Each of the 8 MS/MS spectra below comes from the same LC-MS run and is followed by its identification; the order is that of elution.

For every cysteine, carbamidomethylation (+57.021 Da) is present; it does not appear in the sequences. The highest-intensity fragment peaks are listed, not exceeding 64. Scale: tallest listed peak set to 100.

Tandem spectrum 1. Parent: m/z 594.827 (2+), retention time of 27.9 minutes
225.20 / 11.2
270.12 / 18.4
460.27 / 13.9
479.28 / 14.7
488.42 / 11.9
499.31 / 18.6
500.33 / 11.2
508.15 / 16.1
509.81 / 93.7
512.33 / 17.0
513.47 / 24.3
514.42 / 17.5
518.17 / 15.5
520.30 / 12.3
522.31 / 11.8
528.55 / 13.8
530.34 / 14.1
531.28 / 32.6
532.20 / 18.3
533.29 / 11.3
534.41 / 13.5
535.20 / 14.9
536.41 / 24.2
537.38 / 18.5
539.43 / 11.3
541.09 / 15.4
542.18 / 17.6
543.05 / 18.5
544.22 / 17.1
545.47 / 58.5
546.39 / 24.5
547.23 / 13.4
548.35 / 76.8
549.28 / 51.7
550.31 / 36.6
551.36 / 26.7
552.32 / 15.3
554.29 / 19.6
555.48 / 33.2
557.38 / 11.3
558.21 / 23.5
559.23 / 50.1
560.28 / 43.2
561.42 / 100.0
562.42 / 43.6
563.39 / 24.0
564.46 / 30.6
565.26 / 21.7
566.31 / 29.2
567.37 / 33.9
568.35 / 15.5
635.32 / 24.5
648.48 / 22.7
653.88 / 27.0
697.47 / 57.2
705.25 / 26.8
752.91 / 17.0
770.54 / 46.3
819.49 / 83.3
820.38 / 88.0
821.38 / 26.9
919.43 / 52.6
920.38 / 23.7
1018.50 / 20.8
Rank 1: VAVVDEAETKK
Conf.: 99%
Source protein: Band 7 domain-containing protein (TCDM_10826, V5D2B9); Residues whose order the peaks leave open: E6-K11
What each peak is:
  270.12 b3
  460.27 y8^2+
  509.81 y9^2+
  545.47 y10^2+
  705.25 y6
  820.38 y7
  821.38 y7 M+1
  919.43 y8
  920.38 y8 M+1
  1018.50 y9

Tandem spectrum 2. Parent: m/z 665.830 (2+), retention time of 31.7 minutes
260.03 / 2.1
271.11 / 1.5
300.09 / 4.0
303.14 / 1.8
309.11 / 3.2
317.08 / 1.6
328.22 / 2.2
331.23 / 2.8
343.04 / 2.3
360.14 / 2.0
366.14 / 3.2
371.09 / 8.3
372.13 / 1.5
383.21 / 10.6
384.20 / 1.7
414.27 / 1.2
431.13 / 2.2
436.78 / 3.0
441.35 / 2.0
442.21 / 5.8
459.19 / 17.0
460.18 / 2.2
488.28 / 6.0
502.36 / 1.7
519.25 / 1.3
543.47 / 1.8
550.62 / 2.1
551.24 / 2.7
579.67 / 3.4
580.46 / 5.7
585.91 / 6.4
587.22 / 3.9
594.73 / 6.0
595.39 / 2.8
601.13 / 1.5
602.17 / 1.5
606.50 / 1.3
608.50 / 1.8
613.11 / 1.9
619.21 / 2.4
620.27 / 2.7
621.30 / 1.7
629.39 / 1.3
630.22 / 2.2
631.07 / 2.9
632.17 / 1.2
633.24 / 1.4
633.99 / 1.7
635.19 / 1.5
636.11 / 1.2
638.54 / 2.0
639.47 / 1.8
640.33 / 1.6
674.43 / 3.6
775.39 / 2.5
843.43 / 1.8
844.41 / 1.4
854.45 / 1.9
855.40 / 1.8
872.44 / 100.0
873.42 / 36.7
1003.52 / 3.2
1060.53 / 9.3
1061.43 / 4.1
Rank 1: AAQGMPTSVQNAR
Conf.: 99%
Source protein: T-complex protein 1 subunit alpha (TCDM_02683, V5B5Q0); Residues whose order the peaks leave open: A1-Q3, N11-R13
What each peak is:
  300.09 a4
  328.22 b4
  360.14 y3
  431.13 a5
  436.78 y8^2+
  442.21 b5-17
  459.19 b5
  460.18 b5 M+1
  488.28 y4
  587.22 y5
  674.43 y6
  775.39 y7
  872.44 y8
  873.42 y8 M+1
  1003.52 y9
  1060.53 y10
  1061.43 y10 M+1

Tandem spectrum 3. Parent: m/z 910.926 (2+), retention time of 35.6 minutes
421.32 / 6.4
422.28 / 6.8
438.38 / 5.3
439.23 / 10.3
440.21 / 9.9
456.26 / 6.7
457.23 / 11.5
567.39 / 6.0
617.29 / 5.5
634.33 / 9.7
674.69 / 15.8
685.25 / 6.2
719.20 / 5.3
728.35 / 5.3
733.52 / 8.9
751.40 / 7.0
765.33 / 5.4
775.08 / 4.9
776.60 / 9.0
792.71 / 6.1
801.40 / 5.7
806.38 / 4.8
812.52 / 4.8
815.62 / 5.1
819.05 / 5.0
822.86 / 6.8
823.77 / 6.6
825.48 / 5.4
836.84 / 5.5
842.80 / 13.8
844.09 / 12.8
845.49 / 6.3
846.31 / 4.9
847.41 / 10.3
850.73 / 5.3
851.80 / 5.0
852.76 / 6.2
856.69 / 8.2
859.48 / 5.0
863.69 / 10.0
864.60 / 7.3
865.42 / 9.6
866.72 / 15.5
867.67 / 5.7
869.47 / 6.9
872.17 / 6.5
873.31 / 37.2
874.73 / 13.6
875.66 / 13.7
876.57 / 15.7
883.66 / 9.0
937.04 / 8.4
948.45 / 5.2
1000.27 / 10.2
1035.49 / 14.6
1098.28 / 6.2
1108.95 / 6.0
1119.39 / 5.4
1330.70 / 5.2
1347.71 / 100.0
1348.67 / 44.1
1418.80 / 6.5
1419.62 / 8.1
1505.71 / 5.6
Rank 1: SNNSAPTNSTNVQVEMK
Conf.: 99%
Residues whose order the peaks leave open: S1-N3, P6-N8, Q13-K17
What each peak is:
  456.26 b5-18
  457.23 b5-17
  617.29 y5-17
  634.33 y5
  733.52 y6
  847.41 y7
  873.31 b9
  948.45 y8
  1035.49 y9
  1330.70 y12-17
  1347.71 y12
  1348.67 y12 M+1
  1418.80 y13
  1505.71 y14

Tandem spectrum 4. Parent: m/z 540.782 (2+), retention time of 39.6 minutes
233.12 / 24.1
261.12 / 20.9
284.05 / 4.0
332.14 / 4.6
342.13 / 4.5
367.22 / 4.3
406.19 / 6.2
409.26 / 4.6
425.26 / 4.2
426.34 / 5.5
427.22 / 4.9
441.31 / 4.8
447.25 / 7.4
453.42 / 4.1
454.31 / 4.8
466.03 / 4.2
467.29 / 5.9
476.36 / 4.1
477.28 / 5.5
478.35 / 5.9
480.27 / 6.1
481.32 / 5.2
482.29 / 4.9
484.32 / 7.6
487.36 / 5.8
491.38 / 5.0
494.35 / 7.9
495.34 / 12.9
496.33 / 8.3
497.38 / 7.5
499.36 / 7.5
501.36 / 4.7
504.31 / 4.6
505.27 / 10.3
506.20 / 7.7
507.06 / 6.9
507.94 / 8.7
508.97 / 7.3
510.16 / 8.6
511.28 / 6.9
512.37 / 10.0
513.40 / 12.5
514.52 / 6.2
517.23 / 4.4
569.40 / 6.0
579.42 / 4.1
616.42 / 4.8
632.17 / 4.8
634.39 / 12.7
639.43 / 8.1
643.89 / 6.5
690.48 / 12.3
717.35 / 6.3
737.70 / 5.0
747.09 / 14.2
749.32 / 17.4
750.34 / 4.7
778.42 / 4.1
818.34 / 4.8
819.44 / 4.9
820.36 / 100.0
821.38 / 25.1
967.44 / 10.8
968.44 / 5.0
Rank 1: IFADVETASK
Conf.: 99%
Source protein: Putative thimet oligopeptidase, putative,metallo-peptidase, clan MA(E), family M3 (TCDM_11091, V5AKY1); Residues whose order the peaks leave open: V5-E6, T7-K10
What each peak is:
  233.12 a2
  261.12 b2
  332.14 b3
  406.19 y4
  447.25 b4
  517.23 y5-18
  634.39 y6
  749.32 y7
  750.34 y7 M+1
  819.44 a8
  820.36 y8
  821.38 y8 M+1
  967.44 y9
  968.44 y9 M+1

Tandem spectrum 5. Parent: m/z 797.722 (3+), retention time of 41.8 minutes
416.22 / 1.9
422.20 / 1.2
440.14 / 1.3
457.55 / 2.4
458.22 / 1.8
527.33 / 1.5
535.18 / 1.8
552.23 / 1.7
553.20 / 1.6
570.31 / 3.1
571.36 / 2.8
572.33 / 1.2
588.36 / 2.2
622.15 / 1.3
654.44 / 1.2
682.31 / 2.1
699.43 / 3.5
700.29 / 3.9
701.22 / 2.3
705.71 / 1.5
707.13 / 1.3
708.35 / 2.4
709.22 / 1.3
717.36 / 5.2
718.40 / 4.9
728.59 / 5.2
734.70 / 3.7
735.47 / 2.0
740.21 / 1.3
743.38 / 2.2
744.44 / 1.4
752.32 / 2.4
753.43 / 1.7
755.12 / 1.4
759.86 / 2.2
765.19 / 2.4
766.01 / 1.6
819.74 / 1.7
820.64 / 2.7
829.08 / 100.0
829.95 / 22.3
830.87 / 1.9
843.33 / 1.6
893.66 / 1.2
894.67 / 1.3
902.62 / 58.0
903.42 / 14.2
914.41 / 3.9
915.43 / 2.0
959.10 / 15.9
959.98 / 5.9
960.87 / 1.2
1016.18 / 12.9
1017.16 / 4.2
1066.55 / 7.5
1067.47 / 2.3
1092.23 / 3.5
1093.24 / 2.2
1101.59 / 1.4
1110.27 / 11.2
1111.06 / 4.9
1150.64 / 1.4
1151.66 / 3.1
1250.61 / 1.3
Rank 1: TASTNLFPGSSREEPTGNELQR
Conf.: 90%
Source protein: Flagellar attachment zone protein 1 conserved domain-containing protein (TCDM_05004, V5AZQ0); Residues whose order the peaks leave open: T1-A2, P8-S10, S11-E14, P15-R22
What each peak is:
  570.31 b6-18
  588.36 b6
  708.35 y12^2+
  717.36 b7-18
  829.08 y15^2+
  902.62 y16^2+
  914.41 y8
  915.43 y8 M+1
  959.10 y17^2+
  1016.18 y18^2+
  1066.55 y19^2+
  1110.27 y20^2+

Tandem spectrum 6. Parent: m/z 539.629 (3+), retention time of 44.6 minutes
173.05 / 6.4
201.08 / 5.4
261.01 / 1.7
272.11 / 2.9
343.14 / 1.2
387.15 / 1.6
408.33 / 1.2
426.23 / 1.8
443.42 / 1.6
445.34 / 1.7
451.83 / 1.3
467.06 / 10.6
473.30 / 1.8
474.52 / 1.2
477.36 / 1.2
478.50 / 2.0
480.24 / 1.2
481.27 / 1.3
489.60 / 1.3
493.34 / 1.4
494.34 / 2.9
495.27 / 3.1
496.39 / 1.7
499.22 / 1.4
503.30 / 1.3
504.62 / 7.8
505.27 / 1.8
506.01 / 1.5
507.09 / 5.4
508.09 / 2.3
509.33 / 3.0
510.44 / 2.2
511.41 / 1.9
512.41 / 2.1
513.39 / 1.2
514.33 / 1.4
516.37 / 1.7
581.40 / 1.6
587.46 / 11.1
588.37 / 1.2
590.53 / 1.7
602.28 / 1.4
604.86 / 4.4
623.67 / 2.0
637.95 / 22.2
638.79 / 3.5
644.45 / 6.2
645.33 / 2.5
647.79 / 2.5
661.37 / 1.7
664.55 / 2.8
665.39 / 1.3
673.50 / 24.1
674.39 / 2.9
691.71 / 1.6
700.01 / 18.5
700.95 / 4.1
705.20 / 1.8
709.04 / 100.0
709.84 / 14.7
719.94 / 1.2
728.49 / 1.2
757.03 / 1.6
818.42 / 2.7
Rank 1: SLAATVGQAASSELRR
Conf.: 90%
Source protein: Chorein N-terminal domain-containing protein (TCDM_08064, V5BHK6); Residues whose order the peaks leave open: S1-L2, T5-G7, Q8-A9, A10-R16
What each peak is:
  173.05 a2
  201.08 b2
  272.11 b3
  467.06 y14-18^3+
  509.33 y9^2+
  587.46 y11^2+ or b13^2+
  637.95 y12^2+
  673.50 y13^2+
  700.01 y14-18^2+
  709.04 y14^2+
  818.42 y7

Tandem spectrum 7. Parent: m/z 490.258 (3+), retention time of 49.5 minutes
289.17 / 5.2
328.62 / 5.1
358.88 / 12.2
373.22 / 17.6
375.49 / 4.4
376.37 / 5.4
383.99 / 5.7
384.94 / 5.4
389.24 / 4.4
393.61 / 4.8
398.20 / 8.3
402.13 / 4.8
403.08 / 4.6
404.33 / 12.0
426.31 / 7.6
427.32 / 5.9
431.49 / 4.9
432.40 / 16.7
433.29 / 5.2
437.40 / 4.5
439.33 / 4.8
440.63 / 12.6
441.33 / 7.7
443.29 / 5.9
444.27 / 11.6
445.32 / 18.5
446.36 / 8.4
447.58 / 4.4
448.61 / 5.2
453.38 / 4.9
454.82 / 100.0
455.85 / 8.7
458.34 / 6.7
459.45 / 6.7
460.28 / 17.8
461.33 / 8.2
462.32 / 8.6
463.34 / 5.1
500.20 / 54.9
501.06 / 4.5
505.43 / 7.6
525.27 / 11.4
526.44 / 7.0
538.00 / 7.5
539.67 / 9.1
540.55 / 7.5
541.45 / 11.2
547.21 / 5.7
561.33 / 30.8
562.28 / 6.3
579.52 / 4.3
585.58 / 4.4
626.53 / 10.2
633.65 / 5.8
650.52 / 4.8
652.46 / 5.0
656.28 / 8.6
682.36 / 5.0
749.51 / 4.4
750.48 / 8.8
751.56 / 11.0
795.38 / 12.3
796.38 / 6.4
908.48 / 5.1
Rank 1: GVHLCDLLTSPTR
Conf.: 90%
Residues whose order the peaks leave open: G1-D6, P11-R13
What each peak is:
  373.22 y3
  398.20 b7^2+
  454.82 b8^2+
  460.28 y4
  505.43 b9^2+
  561.33 y5
  562.28 y5 M+1
  682.36 b6
  795.38 b7
  796.38 b7 M+1
  908.48 b8

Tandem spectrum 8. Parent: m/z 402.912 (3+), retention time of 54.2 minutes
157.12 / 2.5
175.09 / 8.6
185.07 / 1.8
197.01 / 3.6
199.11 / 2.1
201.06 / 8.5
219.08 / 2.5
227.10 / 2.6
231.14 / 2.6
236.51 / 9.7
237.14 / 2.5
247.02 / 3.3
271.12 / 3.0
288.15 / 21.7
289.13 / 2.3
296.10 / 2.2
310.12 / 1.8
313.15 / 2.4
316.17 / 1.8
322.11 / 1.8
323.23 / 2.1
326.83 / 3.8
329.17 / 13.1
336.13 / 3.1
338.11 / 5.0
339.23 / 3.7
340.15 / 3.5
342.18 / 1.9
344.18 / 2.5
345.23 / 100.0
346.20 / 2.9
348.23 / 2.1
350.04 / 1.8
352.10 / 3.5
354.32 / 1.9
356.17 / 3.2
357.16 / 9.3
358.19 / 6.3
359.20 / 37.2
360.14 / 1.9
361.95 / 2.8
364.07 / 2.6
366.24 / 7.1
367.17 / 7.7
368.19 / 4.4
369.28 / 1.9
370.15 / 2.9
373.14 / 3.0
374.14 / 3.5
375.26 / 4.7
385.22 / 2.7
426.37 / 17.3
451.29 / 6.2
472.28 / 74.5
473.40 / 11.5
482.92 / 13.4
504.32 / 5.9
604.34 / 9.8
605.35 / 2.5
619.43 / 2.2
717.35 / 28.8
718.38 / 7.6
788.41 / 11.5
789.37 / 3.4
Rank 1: ELLHEIALLR
Conf.: 99%
Source protein: Myosin heavy chain (TCDM_02637, V5DMN4); Residues whose order the peaks leave open: E1-L2, H4-I6
What each peak is:
  175.09 y1
  201.06 y3^2+
  236.51 y4^2+
  288.15 y2
  356.17 b3
  359.20 b6-18^2+
  426.37 y7^2+
  472.28 y4
  473.40 y4 M+1
  482.92 y8^2+
  604.34 b5-18
  605.35 b5-18 M+1
  717.35 b6-18
  718.38 b6-18 M+1
  788.41 b7-18
  789.37 b7-18 M+1

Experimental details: Sampled organism(s): Trypanosoma cruzi Dm28c. Sample conditions: strain: Dm28c; genotype: wild type. Digestion protease: trypsin. These spectra were measured on LTQ Orbitrap XL ETD. Fragments were measured at unit resolution, so match them within 0.5 m/z.